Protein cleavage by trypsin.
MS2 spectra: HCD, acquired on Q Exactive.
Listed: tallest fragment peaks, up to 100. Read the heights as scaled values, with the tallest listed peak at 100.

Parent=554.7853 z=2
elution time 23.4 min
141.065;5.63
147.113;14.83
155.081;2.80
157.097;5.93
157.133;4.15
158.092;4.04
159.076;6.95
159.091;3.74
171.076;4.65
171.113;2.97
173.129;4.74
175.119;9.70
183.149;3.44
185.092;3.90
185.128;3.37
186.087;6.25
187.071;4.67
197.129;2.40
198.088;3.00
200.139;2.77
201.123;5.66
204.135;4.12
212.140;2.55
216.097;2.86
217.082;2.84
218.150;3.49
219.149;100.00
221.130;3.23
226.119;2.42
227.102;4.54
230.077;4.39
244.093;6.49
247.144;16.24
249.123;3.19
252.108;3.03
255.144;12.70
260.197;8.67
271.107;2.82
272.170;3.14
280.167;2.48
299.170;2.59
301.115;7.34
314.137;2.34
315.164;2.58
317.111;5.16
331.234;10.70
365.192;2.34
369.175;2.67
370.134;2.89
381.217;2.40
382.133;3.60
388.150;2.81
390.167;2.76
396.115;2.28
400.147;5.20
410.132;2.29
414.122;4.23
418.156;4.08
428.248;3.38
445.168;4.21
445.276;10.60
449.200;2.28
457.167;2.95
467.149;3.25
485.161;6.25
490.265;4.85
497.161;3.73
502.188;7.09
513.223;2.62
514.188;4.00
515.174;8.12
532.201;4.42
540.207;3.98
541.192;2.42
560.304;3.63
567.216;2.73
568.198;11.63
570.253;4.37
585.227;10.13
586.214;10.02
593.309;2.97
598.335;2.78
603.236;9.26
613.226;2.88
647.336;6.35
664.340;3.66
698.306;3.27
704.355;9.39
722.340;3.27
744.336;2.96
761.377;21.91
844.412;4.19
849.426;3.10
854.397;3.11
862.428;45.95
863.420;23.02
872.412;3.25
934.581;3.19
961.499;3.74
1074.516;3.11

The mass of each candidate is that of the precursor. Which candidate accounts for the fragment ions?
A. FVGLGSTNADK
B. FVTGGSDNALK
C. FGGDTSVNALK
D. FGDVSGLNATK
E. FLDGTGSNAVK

B
Matched b and y ions: 4 for A, 11 for B, 5 for C, 2 for D and 2 for E.

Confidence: almost certain, 99%
Marked peaks:
219.15  a(2)
862.43  y(9)
761.38  y(8)
247.14  b(2)
147.11  y(1)
331.23  y(3)
445.28  y(4)
704.36  y(7)
260.20  y(2)
301.12  internal DNA
159.08  internal TG
647.34  y(6)
186.09  internal NA
201.12  internal VT
141.07  internal TG-H2O
317.11  internal SDN
173.13  internal VT-CO
230.08  internal DN
844.41  y(9)-H2O
157.13  internal AL-CO
158.09  internal NA-CO
961.50  y(10)
560.30  y(5)
428.25  y(4)-NH3
185.13  internal AL
198.09  internal TGG-H2O
216.10  internal TGG
299.17  internal NAL
315.16  y(6)-H2O 2+